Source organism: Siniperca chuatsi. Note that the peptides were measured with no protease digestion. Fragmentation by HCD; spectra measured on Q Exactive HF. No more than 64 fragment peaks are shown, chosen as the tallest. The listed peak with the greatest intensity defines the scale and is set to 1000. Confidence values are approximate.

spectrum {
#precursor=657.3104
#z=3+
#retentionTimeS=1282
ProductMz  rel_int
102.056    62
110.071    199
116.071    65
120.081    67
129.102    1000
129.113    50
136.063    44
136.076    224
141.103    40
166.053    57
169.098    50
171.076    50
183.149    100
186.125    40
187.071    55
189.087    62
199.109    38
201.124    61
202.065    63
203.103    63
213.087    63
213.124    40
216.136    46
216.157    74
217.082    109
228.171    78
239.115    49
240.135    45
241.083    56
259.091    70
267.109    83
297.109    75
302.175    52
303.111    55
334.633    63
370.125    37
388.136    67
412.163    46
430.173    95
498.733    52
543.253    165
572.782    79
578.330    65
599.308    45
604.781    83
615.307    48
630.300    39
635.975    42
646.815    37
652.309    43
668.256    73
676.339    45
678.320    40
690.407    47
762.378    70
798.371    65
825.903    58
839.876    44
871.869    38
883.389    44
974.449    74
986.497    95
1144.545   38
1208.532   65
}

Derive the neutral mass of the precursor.
(m/z − 1.00728) × 3 = 1968.909 Da.

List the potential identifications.
KVEEEFPDLSKHNNHM[Oxidation] (very high)

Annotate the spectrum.
102.056 is imm E; 110.071 is imm H; 120.081 is imm F; 166.053 is y1+; 228.171 is b2+; 239.115 is y2-CH4SO+; 303.111 is y2+; 334.633 is y5++; 370.125 is int. EEE-H2O; 388.136 is int. EEE; 498.733 is y8++; 572.782 is y10-CH4SO++; 604.781 is y10++; 615.307 is b5+; 635.975 is p-CH4SO+++; 668.256 is y5+; 678.320 is y11++; 762.378 is b6+; 825.903 is b14-NH3++; 839.876 is y14-CH4SO++; 871.869 is y14++; 883.389 is y7+; 974.449 is b8+; 1144.545 is y10-CH4SO+; 1208.532 is y10+

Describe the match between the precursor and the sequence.
Calculated m/z: 657.3073; error: +4.8 ppm.